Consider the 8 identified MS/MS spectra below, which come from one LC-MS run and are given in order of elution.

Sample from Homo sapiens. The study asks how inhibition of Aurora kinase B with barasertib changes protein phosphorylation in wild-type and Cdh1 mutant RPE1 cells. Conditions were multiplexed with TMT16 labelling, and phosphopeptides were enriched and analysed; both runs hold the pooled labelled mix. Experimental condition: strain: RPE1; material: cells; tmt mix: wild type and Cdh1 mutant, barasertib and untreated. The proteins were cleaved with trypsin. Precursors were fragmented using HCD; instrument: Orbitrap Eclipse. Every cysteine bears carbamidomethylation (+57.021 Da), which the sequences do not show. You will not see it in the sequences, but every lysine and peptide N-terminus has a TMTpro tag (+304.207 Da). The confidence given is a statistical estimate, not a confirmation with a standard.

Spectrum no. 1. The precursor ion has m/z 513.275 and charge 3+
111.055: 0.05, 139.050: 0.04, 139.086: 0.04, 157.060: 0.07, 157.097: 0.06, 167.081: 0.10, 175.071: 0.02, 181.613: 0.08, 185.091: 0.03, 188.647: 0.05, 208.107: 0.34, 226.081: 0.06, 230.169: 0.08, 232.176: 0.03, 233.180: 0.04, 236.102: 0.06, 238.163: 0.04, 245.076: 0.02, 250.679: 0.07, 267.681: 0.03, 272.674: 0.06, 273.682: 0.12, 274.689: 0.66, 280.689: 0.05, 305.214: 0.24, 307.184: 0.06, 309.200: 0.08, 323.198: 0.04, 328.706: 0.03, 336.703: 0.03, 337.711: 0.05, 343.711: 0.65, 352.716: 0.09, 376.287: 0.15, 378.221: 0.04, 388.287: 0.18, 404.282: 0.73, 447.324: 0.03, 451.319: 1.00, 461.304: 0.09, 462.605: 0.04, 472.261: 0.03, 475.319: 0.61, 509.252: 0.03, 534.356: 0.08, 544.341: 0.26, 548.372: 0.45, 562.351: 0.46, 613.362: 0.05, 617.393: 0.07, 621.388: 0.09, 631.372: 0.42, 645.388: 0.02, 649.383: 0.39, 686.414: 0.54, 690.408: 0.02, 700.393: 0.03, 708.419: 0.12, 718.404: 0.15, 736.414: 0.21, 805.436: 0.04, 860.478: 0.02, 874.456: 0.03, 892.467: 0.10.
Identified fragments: 451.319 (y1) | 404.282 (b1) | 274.689 (y2^2) | 475.319 (b2) | 562.351 (b3) | 548.372 (y2) | 631.372 (b4-H2O) | 649.383 (b4) | 544.341 (b3-H2O) | 305.214 (intact tag) | 736.414 (b5) | 376.287 (a1) | 718.404 (b5-H2O) | 708.419 (a5) | 892.467 (b7-H3PO4) | 621.388 (a4) | 352.716 (y4-H3PO4^2) | 309.200 (y3-H3PO4^2) | 534.356 (a3) | 157.060 (internal SS-H2O) | 617.393 (y3-H3PO4) | 805.436 (b6-H2O) | 447.324 (a2) | 175.071 (internal SS)
Rank 1: VASSSSS(ph)PK
Confidence: 98%
Mods: phosphorylation on S7; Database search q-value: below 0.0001; Species: Homo sapiens; Order taken from the database: S6-S7

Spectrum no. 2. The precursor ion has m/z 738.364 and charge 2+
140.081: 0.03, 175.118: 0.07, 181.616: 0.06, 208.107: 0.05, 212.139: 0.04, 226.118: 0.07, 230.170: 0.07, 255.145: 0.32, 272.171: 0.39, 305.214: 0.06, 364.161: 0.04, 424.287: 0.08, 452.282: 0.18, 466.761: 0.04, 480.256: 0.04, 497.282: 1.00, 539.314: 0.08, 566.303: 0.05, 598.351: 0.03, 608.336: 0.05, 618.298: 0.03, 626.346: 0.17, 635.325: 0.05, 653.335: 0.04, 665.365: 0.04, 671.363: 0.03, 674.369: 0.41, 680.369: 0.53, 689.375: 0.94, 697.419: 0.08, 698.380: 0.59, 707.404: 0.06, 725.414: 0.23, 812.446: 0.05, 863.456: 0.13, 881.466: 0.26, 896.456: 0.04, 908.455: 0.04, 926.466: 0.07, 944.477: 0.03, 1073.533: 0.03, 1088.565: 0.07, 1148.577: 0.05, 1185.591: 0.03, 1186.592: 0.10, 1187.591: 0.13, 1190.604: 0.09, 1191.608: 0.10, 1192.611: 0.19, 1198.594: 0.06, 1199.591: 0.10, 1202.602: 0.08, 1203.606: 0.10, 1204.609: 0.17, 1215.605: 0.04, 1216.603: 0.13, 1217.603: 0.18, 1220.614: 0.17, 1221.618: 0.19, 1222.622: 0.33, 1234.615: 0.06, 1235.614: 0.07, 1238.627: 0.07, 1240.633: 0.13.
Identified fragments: 497.282 (y4) | 689.375 (precursor-H3PO4^2) | 272.171 (y2) | 255.145 (y2-NH3) | 881.466 (b6-H3PO4) | 725.414 (b4) | 452.282 (b1) | 626.346 (b3) | 424.287 (a1) | 539.314 (b2) | 697.419 (a4) | 175.118 (y1) | 926.466 (y9-H3PO4) | 226.118 (internal PQ) | 305.214 (intact tag) | 707.404 (b4-H2O) | 608.336 (b3-H2O) | 812.446 (b5) | 566.303 (y5-H3PO4) | 480.256 (y4-NH3) | 653.335 (y6-H3PO4) | 598.351 (a3)
Rank 1: FSSVSS(ph)PQPR
Confidence: 99%
Mods: phosphorylation on S6; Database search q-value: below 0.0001; Species: Homo sapiens; Order taken from the database: P7-Q8

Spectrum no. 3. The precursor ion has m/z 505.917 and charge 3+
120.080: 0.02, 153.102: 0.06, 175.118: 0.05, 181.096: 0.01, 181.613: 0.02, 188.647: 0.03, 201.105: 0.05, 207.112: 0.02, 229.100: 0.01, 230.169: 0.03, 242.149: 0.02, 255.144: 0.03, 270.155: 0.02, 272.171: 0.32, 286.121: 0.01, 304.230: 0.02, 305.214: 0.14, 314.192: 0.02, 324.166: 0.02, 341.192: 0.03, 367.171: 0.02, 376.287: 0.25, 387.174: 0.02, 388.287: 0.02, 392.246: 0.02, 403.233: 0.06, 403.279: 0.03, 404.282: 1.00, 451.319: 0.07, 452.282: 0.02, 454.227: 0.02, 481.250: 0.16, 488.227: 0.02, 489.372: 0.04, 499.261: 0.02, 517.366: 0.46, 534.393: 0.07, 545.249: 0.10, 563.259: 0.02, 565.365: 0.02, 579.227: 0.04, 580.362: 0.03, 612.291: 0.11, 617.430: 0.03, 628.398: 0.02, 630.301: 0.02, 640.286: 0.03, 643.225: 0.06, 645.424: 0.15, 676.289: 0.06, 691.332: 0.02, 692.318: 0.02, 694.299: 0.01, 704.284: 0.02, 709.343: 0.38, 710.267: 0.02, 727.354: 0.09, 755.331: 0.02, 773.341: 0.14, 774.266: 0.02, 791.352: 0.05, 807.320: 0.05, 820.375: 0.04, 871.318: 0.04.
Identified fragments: 404.282 (b1) | 517.366 (b2) | 272.171 (y2) | 376.287 (a1) | 645.424 (b3) | 305.214 (intact tag) | 773.341 (y7-H3PO4) | 545.249 (y5-H3PO4) | 676.289 (y6-H3PO4) | 643.225 (y5) | 175.118 (y1) | 807.320 (y7-CH4SO) | 201.105 (internal PM-CO) | 489.372 (a2) | 871.318 (y7) | 579.227 (y5-CH4SO) | 341.192 (y3-H3PO4) | 617.430 (a3) | 255.144 (y2-NH3) | 774.266 (y6) | 387.174 (y7-H3PO4^2) | 710.267 (y6-CH4SO) | 242.149 (internal IQ) | 628.398 (b3-NH3) | 488.227 (y4-H3PO4) | 229.100 (internal PM) | 286.121 (internal PMG)
Rank 1: VIQPMGM(ox)S(ph)PR
Confidence: 99%
Mods: oxidation on M7 and phosphorylation on S8; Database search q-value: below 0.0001; Species: Homo sapiens; Order taken from the database: G6-S8

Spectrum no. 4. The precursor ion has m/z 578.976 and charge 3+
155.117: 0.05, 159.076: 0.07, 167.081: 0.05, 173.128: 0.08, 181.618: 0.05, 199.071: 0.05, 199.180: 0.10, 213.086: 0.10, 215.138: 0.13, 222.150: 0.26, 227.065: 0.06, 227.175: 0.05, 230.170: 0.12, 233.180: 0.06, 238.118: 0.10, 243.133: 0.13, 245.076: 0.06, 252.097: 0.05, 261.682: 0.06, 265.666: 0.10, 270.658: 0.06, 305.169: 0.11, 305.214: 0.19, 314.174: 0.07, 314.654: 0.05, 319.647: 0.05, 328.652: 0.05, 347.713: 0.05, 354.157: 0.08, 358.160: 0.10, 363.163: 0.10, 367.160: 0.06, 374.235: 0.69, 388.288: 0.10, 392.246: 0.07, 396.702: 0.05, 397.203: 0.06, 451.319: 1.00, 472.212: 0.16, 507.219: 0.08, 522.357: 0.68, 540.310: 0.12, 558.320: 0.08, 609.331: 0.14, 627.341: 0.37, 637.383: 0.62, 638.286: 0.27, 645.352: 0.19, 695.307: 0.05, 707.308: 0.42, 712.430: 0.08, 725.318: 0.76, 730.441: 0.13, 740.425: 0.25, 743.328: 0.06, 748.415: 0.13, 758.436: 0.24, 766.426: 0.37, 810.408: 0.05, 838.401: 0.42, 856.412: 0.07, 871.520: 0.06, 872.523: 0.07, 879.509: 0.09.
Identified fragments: 451.319 (y1) | 725.318 (b4-H2O) | 522.357 (y2) | 637.383 (y3) | 838.401 (b5-H2O) | 766.426 (y4) | 638.286 (b3-H2O) | 758.436 (b5-H3PO4) | 645.352 (b4-H3PO4) | 305.214 (intact tag) | 472.212 (b1) | 215.138 (internal LE-CO) | 243.133 (internal LE) | 748.415 (y4-H2O) | 199.180 (internal LL-CO) | 358.160 (internal LED) | 879.509 (y5) | 558.320 (b3-H3PO4) | 856.412 (b5) | 227.065 (internal ED-H2O) | 743.328 (b4) | 871.520 (b6-H3PO4) | 261.682 (y2^2) | 245.076 (internal ED) | 227.175 (internal LL)
Rank 1: S(ph)PSSLLEDAK
Confidence: 99%
Mods: phosphorylation on S1; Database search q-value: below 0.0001; Species: Homo sapiens; Order taken from the database: P2-S4

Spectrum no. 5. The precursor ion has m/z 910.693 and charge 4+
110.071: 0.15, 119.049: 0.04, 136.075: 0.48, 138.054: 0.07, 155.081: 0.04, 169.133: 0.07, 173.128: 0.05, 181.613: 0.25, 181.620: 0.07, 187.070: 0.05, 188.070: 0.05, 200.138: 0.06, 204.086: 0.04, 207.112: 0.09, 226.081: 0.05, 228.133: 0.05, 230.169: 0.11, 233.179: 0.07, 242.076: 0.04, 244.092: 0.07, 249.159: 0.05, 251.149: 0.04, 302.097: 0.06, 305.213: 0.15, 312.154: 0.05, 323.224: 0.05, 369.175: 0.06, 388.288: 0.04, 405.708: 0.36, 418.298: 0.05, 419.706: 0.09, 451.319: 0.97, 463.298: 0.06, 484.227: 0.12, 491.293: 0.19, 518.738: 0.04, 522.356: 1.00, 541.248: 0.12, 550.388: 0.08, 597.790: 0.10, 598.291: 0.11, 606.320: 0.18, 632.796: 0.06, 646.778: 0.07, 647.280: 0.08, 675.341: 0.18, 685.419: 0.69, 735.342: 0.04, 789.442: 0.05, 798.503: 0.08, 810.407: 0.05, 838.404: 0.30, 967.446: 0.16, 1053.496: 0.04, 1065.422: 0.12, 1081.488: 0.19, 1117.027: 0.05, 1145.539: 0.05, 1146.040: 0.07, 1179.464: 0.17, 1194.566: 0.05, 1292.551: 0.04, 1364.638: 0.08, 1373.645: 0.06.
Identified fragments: 522.356 (y2) | 451.319 (y1) | 685.419 (y3) | 136.075 (Y immonium) | 838.404 (b4-H3PO4) | 1081.488 (b6-H3PO4) | 491.293 (b1) | 606.320 (b2) | 675.341 (b3-H3PO4) | 1179.464 (b6) | 967.446 (b5-H3PO4) | 110.071 (H immonium) | 305.213 (intact tag) | 1065.422 (b5) | 798.503 (y4) | 244.092 (internal EN) | 302.097 (internal DGE) | 369.175 (internal GPVD) | 463.298 (a1) | 200.138 (internal NL-CO) | 1194.566 (b7-H3PO4) | 187.070 (internal AD) | 226.081 (internal EN-H2O) | 228.133 (internal NL) | 312.154 (internal PVD) | 251.149 (internal LH) | 155.081 (internal GP) | 1292.551 (b7)
Rank 1: WDS(ph)YENLSADGEVLHTQGPVDGSLYAK
Confidence: 90%
Mods: phosphorylation on S3; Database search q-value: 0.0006; Species: Homo sapiens; Order taken from the database: S3-E5, S8-S23

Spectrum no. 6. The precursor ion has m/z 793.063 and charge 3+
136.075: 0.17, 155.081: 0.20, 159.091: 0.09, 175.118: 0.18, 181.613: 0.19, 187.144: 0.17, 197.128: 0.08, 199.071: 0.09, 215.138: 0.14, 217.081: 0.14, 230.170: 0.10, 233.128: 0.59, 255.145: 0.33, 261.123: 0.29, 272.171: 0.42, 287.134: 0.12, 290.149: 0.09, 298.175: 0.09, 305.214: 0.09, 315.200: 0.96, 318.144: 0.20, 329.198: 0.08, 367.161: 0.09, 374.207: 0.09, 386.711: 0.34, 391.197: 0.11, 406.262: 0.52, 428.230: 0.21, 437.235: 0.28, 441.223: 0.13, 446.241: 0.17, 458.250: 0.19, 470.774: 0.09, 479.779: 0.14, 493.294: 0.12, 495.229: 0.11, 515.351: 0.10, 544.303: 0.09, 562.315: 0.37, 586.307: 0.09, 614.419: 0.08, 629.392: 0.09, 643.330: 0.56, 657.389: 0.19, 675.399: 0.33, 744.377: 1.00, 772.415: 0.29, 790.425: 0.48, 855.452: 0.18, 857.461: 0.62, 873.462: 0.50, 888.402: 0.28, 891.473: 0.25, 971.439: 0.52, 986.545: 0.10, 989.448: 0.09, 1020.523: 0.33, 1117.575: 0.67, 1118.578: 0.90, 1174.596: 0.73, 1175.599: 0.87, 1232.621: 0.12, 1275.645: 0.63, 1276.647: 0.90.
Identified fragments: 744.377 (y6) | 1276.647 (y11 M+1) | 1118.578 (y9 M+1) | 1175.599 (y10 M+1) | 1174.596 (y10) | 1117.575 (y9) | 1275.645 (y11) | 857.461 (y7) | 233.128 (internal PY-CO) | 643.330 (y5) | 971.439 (b6-H2O) | 406.262 (b1) | 790.425 (b5-H3PO4) | 272.171 (y2) | 562.315 (b3-H3PO4) | 675.399 (b4-H3PO4) | 255.145 (y2-NH3) | 1020.523 (y8) | 261.123 (internal PY) | 888.402 (b5) | 891.473 (b6-H3PO4) | 318.144 (internal GPY) | 155.081 (internal GP) | 458.250 (y3) | 175.118 (y1) | 136.075 (Y immonium) | 187.144 (internal TI-CO) | 215.138 (internal TI) | 217.081 (internal DT) | 441.223 (y3-NH3) | 493.294 (b2) | 287.134 (internal TGQ) | 159.091 (W immonium) | 989.448 (b6) | 374.207 (internal PYL) | 305.214 (intact tag) | 586.307 (y4) | 199.071 (internal DT-H2O) | 197.128 (internal TI-H2O)
Rank 1: TSS(ph)LDTITGPYLTGQWPR
Confidence: 95%
Mods: phosphorylation on S3; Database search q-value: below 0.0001; Species: Homo sapiens; Order taken from the database: S3-D5

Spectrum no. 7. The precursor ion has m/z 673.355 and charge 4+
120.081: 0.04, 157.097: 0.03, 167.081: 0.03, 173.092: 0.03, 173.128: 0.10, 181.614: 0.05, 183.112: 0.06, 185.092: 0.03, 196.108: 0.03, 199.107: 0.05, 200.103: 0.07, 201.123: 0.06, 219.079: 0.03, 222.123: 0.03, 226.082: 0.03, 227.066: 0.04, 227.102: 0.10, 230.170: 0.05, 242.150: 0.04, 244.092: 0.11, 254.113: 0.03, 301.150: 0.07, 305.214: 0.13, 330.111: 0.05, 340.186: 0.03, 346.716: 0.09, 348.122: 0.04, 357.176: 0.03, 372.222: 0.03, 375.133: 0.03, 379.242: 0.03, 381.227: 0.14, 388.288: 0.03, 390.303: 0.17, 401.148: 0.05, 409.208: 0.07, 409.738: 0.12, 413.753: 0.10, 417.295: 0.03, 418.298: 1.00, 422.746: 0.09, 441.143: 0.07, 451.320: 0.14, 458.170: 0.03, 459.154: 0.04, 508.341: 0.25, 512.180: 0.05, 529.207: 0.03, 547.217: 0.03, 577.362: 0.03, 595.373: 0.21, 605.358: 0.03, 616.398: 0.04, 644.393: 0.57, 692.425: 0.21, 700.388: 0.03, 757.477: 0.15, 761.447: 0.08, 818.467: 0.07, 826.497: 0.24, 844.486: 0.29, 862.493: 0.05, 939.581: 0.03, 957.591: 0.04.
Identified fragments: 418.298 (b1) | 644.393 (b3) | 508.341 (y2) | 826.497 (b5-H2O) | 595.373 (y3) | 692.425 (y4) | 390.303 (a1) | 757.477 (b4) | 381.227 (y5-H3PO4^2) | 451.320 (y1) | 305.214 (intact tag) | 244.092 (internal QD) | 173.128 (internal IS-CO) | 227.102 (internal PE) | 346.716 (y4^2) | 761.447 (y5-H3PO4) | 200.103 (internal AQ) | 301.150 (internal TAQ) | 183.112 (internal IS-H2O) | 201.123 (internal IS) | 862.493 (y6-H3PO4) | 199.107 (internal PE-CO) | 330.111 (internal DMT-H2O) | 616.398 (a3) | 957.591 (b6) | 348.122 (internal DMT) | 242.150 (internal IQ) | 357.176 (internal IQD) | 173.092 (internal TA) | 375.133 (internal QDM) | 167.081 (internal PS-H2O) | 157.097 (internal PS-CO) | 939.581 (b6-H2O) | 185.092 (internal PS) | 340.186 (internal PEI) | 577.362 (y3-H2O)
Rank 1: IPEISIQDMTAQVTS(ph)PSGK
Confidence: 98%
Mods: phosphorylation on S15; Species: Homo sapiens; Order taken from the database: P2-E3, S5-I6, Q7-S15

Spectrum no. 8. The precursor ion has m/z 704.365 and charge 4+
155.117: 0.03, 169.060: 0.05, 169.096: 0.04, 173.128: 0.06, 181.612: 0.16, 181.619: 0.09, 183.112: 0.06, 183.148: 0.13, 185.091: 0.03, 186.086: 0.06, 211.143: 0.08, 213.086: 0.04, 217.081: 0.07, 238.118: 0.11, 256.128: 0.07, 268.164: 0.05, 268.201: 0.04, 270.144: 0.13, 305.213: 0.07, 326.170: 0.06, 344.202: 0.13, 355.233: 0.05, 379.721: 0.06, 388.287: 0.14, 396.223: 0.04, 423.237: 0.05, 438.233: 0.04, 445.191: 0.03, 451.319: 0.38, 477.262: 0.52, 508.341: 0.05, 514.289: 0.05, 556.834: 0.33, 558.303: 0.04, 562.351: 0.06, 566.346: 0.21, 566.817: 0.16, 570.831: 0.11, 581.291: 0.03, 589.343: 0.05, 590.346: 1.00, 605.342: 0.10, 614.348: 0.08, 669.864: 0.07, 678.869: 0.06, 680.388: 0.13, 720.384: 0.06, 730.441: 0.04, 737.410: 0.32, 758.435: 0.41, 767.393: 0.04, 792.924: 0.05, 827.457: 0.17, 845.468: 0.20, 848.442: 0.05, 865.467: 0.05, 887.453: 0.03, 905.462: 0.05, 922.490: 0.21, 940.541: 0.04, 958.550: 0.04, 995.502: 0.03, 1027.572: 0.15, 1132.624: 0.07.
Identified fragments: 590.346 (b3) | 477.262 (b2) | 758.435 (b5) | 451.319 (y1) | 737.410 (y4) | 566.346 (y2) | 922.490 (y6) | 845.468 (b6) | 827.457 (b6-H2O) | 566.817 (y8^2) | 1027.572 (b8-H3PO4) | 183.148 (internal IP-CO) | 680.388 (y3) | 238.118 (internal PAS-H2O) | 211.143 (internal IP) | 217.081 (internal SE) | 305.213 (intact tag) | 256.128 (internal PAS) | 1132.624 (y8) | 720.384 (y4-NH3) | 326.170 (internal DIP) | 562.351 (a3) | 186.086 (internal GQ) | 865.467 (y5) | 848.442 (y5-NH3) | 905.462 (y6-NH3) | 268.164 (internal PLG) | 558.303 (y8-NH3^2) | 213.086 (internal DP) | 730.441 (a5) | 396.223 (internal PLGQ) | 958.550 (b7) | 169.096 (internal PA) | 940.541 (b7-H2O) | 445.191 (internal SEID) | 185.091 (internal DP-CO)
Rank 1: GDIPASIS(ph)LSEIDPLGQGNDK
Confidence: 98%
Mods: phosphorylation on S8; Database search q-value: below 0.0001; Species: Homo sapiens; Order taken from the database: G1-D2, P4-A5, S8-D13, P14-L15